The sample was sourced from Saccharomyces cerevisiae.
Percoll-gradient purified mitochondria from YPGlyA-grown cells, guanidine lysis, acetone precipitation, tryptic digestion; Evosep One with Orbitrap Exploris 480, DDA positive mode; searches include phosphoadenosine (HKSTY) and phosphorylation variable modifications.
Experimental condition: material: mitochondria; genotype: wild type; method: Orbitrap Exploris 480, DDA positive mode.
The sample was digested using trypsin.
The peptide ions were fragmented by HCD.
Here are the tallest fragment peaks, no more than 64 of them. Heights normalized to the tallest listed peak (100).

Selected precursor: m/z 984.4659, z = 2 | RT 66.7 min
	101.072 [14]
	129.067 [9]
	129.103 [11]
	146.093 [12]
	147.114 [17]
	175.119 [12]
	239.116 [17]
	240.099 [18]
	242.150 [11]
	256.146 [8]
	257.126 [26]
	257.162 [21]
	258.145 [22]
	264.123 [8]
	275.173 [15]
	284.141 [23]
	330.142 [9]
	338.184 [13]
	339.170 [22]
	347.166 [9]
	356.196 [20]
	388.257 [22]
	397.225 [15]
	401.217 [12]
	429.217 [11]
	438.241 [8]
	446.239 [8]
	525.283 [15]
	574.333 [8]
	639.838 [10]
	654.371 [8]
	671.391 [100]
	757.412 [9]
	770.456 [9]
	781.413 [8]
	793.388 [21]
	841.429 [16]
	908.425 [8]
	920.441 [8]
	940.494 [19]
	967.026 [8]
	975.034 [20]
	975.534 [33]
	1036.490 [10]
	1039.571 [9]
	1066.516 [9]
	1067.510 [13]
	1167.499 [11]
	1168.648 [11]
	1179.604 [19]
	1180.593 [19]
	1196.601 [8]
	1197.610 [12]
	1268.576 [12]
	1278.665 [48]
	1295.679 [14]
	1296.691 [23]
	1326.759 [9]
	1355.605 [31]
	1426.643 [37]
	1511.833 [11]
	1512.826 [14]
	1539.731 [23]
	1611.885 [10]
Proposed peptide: GSQGVIASTMQDAFEVGDR
Match confidence: very strong, 99%
Molecular formula: C81H130N24O31S | Calculated mass: 1966.9055 Da | Bond coverage: 12 of 18 | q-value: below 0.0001 | Measured neutral mass: 1966.917 Da
Interpreted peaks: Q immonium (101.072) | y1 (175.119) | b4 (330.142) | y3 (347.166) | a5 (401.217) | b5 (429.217) | y4 (446.239) | y7 (793.388) | y8 (908.425) | y9 (1036.490) | y10 (1167.499) | y11 (1268.576) | y12 (1355.605) | y13 (1426.643) | y14 (1539.731)